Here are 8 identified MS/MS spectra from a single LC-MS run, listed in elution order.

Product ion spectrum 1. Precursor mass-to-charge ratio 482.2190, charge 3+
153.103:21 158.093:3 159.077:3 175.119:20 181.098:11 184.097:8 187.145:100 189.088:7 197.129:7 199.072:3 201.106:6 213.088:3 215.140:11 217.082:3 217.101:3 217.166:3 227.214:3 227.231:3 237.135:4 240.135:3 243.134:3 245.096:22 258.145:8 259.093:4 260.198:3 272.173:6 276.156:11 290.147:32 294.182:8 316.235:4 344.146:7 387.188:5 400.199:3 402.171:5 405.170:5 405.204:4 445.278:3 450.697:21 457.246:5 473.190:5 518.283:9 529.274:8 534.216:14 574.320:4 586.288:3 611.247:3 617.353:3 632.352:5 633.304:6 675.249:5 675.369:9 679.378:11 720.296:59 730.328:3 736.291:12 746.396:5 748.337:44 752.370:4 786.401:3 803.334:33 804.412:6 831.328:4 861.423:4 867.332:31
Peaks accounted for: y2 = 294.182; y3 = 457.246; y4 = 586.288; b3 = 400.199
Peptide: YVHSENEEYFK
Reliability: 0.90
Bonds covered: 4 of 10

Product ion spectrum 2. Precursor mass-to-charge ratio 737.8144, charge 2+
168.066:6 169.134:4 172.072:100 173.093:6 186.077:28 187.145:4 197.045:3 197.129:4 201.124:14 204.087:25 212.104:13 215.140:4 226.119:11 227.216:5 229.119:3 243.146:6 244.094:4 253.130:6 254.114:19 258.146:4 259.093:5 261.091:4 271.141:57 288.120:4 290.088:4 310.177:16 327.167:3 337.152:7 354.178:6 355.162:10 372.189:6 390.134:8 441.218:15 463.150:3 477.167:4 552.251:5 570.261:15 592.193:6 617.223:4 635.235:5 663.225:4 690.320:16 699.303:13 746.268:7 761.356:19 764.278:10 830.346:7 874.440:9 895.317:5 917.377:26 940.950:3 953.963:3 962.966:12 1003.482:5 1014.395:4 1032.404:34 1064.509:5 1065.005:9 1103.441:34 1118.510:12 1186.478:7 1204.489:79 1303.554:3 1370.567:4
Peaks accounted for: y2 = 310.177; y3 = 441.218; y4 = 570.261; y5 = 699.303; y6 = 830.346; y7 = 917.377; y8 = 1032.404; y9 = 1103.441; y10 = 1204.489; y11 = 1303.554; b2 = 172.072; b3 = 271.141; b4 = 372.189; y4-H2O = 552.251; y8-H2O = 1014.395; y10-H2O = 1186.478; b3-H2O = 253.130; b3-NH3 = 254.114; b4-H2O = 354.178; b4-NH3 = 355.162; a3 = 243.146; int. TA = 173.093; int. VT = 201.124; int. GVT = 258.146; int. EE = 259.093; int. ME = 261.091; int. TAD = 288.120; int. MEE = 390.134; int. DSME = 463.150; int. SMEE = 477.167
Peptide: NGVTADSMEEMYK
Reliability: 0.99
Bonds covered: 10 of 12

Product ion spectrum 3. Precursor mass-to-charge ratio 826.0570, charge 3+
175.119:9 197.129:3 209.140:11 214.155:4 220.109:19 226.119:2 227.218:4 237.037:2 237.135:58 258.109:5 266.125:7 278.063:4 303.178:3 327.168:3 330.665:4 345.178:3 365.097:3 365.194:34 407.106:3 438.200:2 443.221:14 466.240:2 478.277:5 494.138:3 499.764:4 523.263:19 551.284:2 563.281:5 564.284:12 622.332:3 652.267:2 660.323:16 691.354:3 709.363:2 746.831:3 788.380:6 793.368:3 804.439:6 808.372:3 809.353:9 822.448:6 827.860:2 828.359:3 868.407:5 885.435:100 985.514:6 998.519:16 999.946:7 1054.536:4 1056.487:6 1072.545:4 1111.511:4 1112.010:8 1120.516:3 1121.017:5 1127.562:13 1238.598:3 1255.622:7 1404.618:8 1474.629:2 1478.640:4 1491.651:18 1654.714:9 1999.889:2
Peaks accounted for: y1 = 175.119; y2 = 303.178; y3 = 466.240; y4 = 523.263; y5 = 660.323; y5(2+) = 330.665; y6 = 788.380; y7 = 885.435; y7(2+) = 443.221; y8 = 998.519; y8(2+) = 499.764; y9 = 1127.562; y9(2+) = 564.284; y10 = 1255.622; y11 = 1404.618; y12 = 1491.651; y13 = 1654.714; y13(2+) = 827.860; y17(2+) = 999.946; y18(2+) = 1056.487; y19(2+) = 1120.516; b2 = 237.135; b3 = 365.194; b4 = 478.277; b6 = 622.332; b7 = 709.363; b8 = 822.448; b9 = 985.514; b10 = 1072.545; b13 = 1478.640; y7-NH3 = 868.407; y10-NH3 = 1238.598; y12-NH3 = 1474.629; y19-H2O(2+) = 1111.511; y19-NH3(2+) = 1112.010; b7-H2O = 691.354; b8-H2O = 804.439; b10-H2O = 1054.536; a2 = 209.140; int. PQ = 226.119; int. SC[+45.9877] = 237.037; int. QE = 258.109; int. HQ = 266.125; int. C[+45.9877]Q = 278.063; int. IGSS = 345.178; int. SC[+45.9877]Q = 365.097; int. C[+45.9877]QE = 407.106; int. SC[+45.9877]QE = 494.138; y13(2+) M+1 = 828.359; y19(2+) M+1 = 1121.017
Peptide: VHQIGSSLYSC[+45.9877]QELPQHGYQR
Reliability: 0.90

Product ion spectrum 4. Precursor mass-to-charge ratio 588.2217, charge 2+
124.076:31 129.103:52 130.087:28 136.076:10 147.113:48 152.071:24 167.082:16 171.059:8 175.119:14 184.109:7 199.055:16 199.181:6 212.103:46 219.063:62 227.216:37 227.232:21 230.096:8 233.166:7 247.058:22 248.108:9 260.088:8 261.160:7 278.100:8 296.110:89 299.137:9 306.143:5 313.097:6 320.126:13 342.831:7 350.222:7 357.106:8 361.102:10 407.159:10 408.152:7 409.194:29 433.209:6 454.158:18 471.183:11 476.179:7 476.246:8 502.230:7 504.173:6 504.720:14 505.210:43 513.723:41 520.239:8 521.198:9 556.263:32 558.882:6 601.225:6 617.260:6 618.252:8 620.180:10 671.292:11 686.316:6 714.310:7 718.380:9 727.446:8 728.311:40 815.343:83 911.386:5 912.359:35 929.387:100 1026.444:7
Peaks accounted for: y1 = 147.113; y2 = 296.110; y3 = 409.194; y4 = 556.263; y5 = 671.292; y6 = 728.311; y7 = 815.343; y8 = 929.387; y9 = 1026.444; y9(2+) = 513.723; b2 = 247.058; b3 = 361.102; b6 = 620.180; y1-H2O = 129.103; y1-NH3 = 130.087; y2-H2O = 278.100; y8-NH3 = 912.359; y9-H2O(2+) = 504.720; y9-NH3(2+) = 505.210; a2 = 219.063; int. PN-CO = 184.109; int. PN = 212.103; int. FL-CO = 233.166; int. SGD = 260.088; int. FL = 261.160; int. PNS = 299.137; int. GDF = 320.126; int. SGDF = 407.159; int. GDFL = 433.209; int. PNSGD = 471.183; int. PNSGDF = 618.252
Peptide: C[+45.9877]PNSGDFLC[+45.9877]K
Reliability: 0.90

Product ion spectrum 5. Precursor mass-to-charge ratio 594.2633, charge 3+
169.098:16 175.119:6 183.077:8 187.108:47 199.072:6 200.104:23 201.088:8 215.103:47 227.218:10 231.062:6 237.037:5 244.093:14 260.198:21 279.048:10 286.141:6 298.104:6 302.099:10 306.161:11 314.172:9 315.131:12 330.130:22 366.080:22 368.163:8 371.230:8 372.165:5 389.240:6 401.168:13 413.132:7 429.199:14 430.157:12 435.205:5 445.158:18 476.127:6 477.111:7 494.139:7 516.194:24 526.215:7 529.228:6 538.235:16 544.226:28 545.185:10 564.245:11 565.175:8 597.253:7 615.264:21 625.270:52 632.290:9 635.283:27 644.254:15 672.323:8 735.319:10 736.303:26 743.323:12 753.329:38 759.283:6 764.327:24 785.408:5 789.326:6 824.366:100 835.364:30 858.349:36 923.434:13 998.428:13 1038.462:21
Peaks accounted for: y2 = 260.198; y3 = 389.240; y4 = 538.235; y5 = 625.270; y6 = 753.329; y7 = 824.366; y8 = 923.434; y9 = 1038.462; b2 = 215.103; b3 = 314.172; b4 = 429.199; b5 = 544.226; b6 = 615.264; b7 = 743.323; b8 = 858.349; y3-H2O = 371.230; y6-H2O = 735.319; y6-NH3 = 736.303; y6-H2O(2+) = 368.163; b5-H2O = 526.215; b6-H2O = 597.253; a2 = 187.108; int. AQ = 200.104; int. DD = 231.062; int. SC[+45.9877] = 237.037; int. QD = 244.093; int. C[+45.9877]E = 279.048; int. DVA = 286.141; int. DDA = 302.099; int. DAQ = 315.131; int. DVD = 330.130; int. SC[+45.9877]E = 366.080; int. VDDA = 401.168; int. DDAQ = 430.157; int. DVDD = 445.158; int. QSC[+45.9877]E = 494.139
Peptide: VDVDDAQDVAQSC[+45.9877]EIK
Reliability: 0.90

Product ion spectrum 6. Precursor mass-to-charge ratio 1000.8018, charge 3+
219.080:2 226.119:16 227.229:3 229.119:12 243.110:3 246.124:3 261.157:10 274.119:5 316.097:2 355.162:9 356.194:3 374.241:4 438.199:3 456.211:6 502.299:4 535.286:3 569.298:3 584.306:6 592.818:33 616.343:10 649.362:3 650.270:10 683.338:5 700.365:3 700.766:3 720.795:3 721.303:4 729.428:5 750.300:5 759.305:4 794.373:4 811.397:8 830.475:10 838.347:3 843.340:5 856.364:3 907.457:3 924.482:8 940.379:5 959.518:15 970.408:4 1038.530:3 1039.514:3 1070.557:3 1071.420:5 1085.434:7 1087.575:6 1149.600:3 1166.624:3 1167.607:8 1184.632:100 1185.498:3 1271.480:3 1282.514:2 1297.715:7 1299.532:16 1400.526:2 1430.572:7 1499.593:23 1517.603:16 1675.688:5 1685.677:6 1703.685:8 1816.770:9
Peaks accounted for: y2 = 261.157; y3 = 374.241; y4 = 502.299; y5 = 616.343; y6 = 729.428; y7 = 830.475; y8 = 959.518; y9 = 1087.575; y10 = 1184.632; y10(2+) = 592.818; y11 = 1297.715; y11(2+) = 649.362; b2 = 229.119; b8 = 856.364; b9 = 970.408; b10 = 1085.434; b12 = 1299.532; b12(2+) = 650.270; b13 = 1430.572; b14 = 1517.603; b14(2+) = 759.305; b15 = 1703.685; b16 = 1816.770; y9-NH3 = 1070.557; y9-H2O(2+) = 535.286; y10-H2O = 1166.624; y10-NH3 = 1167.607; y10-NH3(2+) = 584.306; b8-H2O = 838.347; b12-NH3 = 1282.514; b14-H2O = 1499.593; b14-H2O(2+) = 750.300; b15-H2O = 1685.677; b15-H2O(2+) = 843.340; a15 = 1675.688; int. MS = 219.080; int. PQ = 226.119; int. NQ = 243.110; int. SW-CO = 246.124; int. SW = 274.119; int. PQE = 355.162; int. LNQ = 356.194; int. PQET = 456.211; int. PQETL = 569.298; int. PQETLN = 683.338
Peptide: VEMGTSNHNDVDMSWIPQETLNQINK
Reliability: 0.99
Bonds covered: 17 of 25

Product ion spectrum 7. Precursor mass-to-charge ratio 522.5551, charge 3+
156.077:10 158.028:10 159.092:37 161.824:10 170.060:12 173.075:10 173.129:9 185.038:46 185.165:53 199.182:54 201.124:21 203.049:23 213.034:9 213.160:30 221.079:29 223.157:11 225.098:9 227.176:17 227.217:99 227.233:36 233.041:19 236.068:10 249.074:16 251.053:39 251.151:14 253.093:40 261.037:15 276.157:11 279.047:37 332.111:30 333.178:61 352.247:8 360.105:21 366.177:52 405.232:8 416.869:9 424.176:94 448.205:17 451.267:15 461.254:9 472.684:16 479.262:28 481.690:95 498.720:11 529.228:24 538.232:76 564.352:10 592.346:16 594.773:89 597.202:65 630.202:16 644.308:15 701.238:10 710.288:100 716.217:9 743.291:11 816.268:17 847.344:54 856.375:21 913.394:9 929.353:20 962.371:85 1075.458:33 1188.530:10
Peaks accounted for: y2 = 276.157; y3 = 333.178; y4 = 448.205; y5 = 597.202; y6 = 710.288; y7 = 847.344; y7(2+) = 424.176; y8 = 962.371; y8(2+) = 481.690; y9 = 1075.458; y9(2+) = 538.232; y10 = 1188.530; y10(2+) = 594.773; y11(2+) = 644.308; b2 = 279.047; b7 = 856.375; y8-H2O(2+) = 472.684; y9-H2O(2+) = 529.228; b2-H2O = 261.037; b3-H2O = 360.105; a2 = 251.053; int. VL-CO = 185.165; int. LL-CO = 199.182; int. VL = 213.160; int. C[+45.9877]V-CO = 221.079; int. HL-CO = 223.157; int. DH-CO = 225.098; int. LL = 227.176; int. C[+45.9877]V = 249.074; int. HL = 251.151; int. DH = 253.093; int. LDH = 366.177; int. LLDH = 479.262
Peptide: EC[+45.9877]VLLDHLC[+45.9877]DGEK
Reliability: 0.90

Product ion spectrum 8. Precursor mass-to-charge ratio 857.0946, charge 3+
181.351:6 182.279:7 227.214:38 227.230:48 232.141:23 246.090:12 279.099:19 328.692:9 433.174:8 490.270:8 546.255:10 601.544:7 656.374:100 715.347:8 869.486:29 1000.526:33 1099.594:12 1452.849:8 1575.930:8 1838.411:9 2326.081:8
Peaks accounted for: y2 = 232.141; y6 = 656.374; y6(2+) = 328.692; y8 = 869.486; y9 = 1000.526; y10 = 1099.594; b2 = 279.099; b5-H2O = 546.255; int. MN = 246.090
Peptide: YDITASSPGYLSNTVMNVPVIDGR
Reliability: 0.90
Bonds covered: 6 of 23

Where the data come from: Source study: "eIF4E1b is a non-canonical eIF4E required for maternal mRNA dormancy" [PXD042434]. Derived from Danio rerio. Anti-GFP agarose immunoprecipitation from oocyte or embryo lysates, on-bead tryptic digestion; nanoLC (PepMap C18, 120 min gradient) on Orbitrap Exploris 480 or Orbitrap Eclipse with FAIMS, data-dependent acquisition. Proteolytic enzyme: trypsin. Tandem mass spectra were obtained by HCD.